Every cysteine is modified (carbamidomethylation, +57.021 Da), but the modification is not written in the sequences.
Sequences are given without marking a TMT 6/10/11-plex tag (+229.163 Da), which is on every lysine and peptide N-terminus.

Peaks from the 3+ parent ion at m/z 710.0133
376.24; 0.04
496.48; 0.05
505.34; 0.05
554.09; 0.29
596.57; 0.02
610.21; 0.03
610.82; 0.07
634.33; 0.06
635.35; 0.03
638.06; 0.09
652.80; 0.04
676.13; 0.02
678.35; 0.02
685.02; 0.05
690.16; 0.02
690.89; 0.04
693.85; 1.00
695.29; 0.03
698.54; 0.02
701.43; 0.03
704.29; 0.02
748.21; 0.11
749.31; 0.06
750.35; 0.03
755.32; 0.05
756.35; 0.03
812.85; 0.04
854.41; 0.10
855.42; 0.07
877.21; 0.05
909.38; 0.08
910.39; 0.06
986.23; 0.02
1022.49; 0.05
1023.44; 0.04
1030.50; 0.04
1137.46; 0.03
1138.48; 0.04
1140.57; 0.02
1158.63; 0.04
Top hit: CFAFVHDLCDEEK (confident)
Chemical formula: C88[13C]8H144N20[15N]2O28S2
Backbone bonds with an ion: 8 of 12
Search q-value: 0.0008
Measured neutral mass: 2127.018 Da
Residues the ladder does not order: C1-F4, C9-D10
Peak assignments:
554.09  b7 2+
748.21  b10 2+
854.41  b5
638.06  y8 2+
909.38  y5
855.42  b5 iso1
910.39  y5 iso1
634.33  y3
755.32  b4
1022.49  y6
505.34  y2
1023.44  y6 iso1
376.24  y1
1137.46  y7
635.35  y3 iso1
756.35  b4 iso1
610.21  b8 2+

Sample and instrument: Organism(s): Homo sapiens. Sample details: run type: fraction series; strain: Jurkat; material: cells; health: T-cell acute lymphoblastic leukemia cell line; time: 4 hours; tmt channels: vehicle (DMSO) x3, ALV1 1 µM, ALV2 1 µM; fraction: 6. The enzyme used for digestion was trypsin. Fragment spectra were generated by CID and measured on Orbitrap Fusion Lumos. Fragment masses are of low resolution, good to about 0.5 m/z.